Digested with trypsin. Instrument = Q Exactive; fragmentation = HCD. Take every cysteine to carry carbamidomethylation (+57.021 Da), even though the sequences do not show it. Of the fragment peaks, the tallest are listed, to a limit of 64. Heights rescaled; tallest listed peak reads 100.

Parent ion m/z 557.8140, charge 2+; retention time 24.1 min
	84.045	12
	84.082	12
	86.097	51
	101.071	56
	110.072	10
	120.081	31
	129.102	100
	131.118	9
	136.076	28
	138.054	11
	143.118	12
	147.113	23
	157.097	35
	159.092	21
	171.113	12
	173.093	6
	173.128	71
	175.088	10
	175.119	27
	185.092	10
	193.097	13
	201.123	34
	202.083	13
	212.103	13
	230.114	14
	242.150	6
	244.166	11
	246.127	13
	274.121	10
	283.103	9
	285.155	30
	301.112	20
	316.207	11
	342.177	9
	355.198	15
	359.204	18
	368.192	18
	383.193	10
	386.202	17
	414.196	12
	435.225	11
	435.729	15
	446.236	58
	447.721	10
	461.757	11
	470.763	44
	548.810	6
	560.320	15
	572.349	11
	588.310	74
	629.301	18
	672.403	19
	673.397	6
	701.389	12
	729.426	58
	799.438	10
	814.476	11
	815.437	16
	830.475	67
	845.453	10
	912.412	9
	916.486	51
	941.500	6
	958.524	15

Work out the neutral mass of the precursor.
Take the m/z, subtract 1.00728, multiply what remains by 2, and you get 1113.613 Da.

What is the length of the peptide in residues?
11 amino acid residues.

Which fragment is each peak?
175.119 -> y1 +R, 359.204 -> y3 +PS, 446.236 -> y4 +S, 672.403 -> y6 +II, 729.426 -> y7 +G, 830.475 -> y8 +T, 958.524 -> y9 +Q, 157.097 -> b2 +GV, 285.155 -> b3 +Q, 386.202 -> b4 +T, 342.177 -> y3-NH3, 941.500 -> y9-NH3, 470.763 -> y9-H2O²⁺, 368.192 -> b4-H2O, 129.102 -> a2, 548.810 -> precursor-H2O²⁺, 143.118 -> internal GI-CO, 171.113 -> internal GI, 173.128 -> internal IS-CO, 185.092 -> internal SP, 201.123 -> internal IS, 212.103 -> internal QT-H2O, 230.114 -> internal QT, 84.045 -> imm. Q-NH3, 86.097 -> imm. L/I, 101.071 -> imm. Q

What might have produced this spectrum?
GVQTGIISPSR (confidence 0.99)

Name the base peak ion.
Peak at m/z 129.102, assigned a2: the first 2 residues (GV), charge 1+, minus CO.